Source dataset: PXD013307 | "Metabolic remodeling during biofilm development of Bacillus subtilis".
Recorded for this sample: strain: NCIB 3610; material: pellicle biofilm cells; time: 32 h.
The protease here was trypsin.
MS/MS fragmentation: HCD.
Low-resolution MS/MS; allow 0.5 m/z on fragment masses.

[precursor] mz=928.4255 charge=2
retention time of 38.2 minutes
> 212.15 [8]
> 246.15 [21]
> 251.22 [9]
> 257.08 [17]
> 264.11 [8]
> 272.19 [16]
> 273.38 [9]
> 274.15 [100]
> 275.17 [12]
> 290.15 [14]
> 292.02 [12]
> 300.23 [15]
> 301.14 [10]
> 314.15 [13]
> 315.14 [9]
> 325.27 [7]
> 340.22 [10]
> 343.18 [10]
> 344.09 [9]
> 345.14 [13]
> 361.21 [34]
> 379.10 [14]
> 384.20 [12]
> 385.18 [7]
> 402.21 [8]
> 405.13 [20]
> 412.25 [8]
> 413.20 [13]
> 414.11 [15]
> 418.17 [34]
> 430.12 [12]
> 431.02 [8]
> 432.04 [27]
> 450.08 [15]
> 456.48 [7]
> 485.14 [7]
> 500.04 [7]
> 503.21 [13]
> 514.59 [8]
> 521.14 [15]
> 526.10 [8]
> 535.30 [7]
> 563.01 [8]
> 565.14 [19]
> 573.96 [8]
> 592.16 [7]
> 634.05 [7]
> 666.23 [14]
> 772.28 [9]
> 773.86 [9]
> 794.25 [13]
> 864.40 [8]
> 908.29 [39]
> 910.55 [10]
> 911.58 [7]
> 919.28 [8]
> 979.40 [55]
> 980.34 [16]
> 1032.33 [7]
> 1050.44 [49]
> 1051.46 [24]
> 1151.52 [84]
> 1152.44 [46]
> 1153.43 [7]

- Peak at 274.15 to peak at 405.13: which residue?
  The two peaks differ by 130.98; this matches methionine (M), residue mass 131.04.

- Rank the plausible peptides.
  LC[Carbamidomethyl]MSAAATAANQTFGADR
Estimated confidence: almost certain, 99%

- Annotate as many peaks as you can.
  - 274.15: b2
- 1151.52: y11
- 979.40: y9
- 1050.44: y10
- 1152.44: y11 isotope
- 908.29: y8
- 418.17: y4
- 361.21: y3
- 1051.46: y10 isotope
- 246.15: a2
- 405.13: b3
- 565.14: y5
- 272.19: y2-H2O
- 980.34: y9 isotope
- 666.23: y6
- 290.15: y2
- 794.25: y7
- 343.18: y3-H2O
- 919.28: precursor-H2O++
- 535.30: a5
- 1032.33: y10-H2O

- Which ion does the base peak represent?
  The ion b2 accounts for m/z 274.15: the first 2 residues (LC), charge 1+.

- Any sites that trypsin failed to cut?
  None were missed.